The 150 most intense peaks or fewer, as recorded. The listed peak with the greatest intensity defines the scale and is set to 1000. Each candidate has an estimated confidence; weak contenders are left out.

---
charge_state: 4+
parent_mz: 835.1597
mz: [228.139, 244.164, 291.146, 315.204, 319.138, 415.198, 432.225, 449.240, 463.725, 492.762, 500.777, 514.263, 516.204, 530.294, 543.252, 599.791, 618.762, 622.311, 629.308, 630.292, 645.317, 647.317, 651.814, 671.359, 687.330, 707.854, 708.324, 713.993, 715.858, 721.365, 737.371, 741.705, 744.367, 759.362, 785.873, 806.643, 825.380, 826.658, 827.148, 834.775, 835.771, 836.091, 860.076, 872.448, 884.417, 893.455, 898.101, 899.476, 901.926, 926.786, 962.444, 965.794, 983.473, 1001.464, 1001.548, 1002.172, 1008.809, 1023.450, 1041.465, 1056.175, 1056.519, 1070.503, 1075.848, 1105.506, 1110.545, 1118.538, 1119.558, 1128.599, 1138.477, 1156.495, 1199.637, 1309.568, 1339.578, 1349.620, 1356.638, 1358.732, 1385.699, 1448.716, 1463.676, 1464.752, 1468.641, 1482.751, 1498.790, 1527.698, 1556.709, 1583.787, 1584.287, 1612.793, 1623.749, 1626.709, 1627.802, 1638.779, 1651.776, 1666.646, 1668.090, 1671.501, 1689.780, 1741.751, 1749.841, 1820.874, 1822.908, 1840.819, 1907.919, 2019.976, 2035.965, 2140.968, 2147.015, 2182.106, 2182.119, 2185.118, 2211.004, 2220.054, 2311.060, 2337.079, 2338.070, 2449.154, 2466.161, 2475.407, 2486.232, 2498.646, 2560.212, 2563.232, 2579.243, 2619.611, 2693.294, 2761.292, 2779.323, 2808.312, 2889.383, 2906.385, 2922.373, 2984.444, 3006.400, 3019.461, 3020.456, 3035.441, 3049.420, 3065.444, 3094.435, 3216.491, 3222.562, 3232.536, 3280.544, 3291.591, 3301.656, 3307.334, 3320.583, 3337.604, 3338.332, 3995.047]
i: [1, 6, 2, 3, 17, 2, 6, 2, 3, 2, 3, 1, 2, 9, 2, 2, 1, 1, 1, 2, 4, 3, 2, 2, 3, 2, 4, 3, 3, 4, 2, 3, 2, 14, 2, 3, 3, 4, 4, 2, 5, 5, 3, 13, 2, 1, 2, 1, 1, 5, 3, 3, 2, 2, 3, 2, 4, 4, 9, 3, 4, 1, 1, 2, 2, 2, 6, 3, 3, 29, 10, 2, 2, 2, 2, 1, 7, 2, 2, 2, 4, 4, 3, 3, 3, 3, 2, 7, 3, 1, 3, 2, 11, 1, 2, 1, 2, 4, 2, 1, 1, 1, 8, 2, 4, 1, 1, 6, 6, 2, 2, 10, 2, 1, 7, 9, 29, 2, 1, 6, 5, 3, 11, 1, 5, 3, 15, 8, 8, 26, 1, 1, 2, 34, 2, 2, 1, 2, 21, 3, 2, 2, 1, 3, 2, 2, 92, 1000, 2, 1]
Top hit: NGFIQSLKDDPSQSANVLGEAQKLNDSQAPK, carrying a potassium ion in place of a proton (+37.956 Da) at an undetermined site, tentative, 40%
Observed mass: 3336.610 Da
Marked peaks:
y2 244.164
y3 315.204
y5 530.294
y6 645.317
y7 759.362
y8 872.448
y9++ 500.777
y10 1128.599
y11 1199.637
y16 1749.841
y17 1820.874
y18 1907.919
y19 2035.965
y21 2220.054
y24+++ 860.076
y26+++ 926.786
y27 2906.385
y28 3019.461
y29+++ 1056.175
y30++++ 806.643
b3 319.138
b4 432.225
b6 647.317
b10 1118.538
b12++ 651.814
b21++ 1105.506
b22 2338.070
b23 2466.161
b24 2579.243
b25 2693.294
b26 2808.312
b27+++ 965.794
b29 3094.435
y24-H2O 2560.212
y26-NH3 2761.292
b4-NH3 415.198
b5-NH3 543.252
b6-H2O 629.308
b6-NH3 630.292
b11-NH3++ 599.791
b15-H2O++ 785.873
b23-NH3 2449.154
b28-NH3 3006.400
a3 291.146
prec 3337.604
y29+++ iso1 1056.519
y28 iso1 3020.456

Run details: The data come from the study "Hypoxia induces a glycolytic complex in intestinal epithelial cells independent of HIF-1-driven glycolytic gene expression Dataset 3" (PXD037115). Sample origin: Homo sapiens. Conditions of this sample: strain: Caco-2; material: cells. Digestion was done with trypsin. Spectra from Q Exactive. Where isotope peaks gave a fragment's charge, it was converted to its singly charged m/z.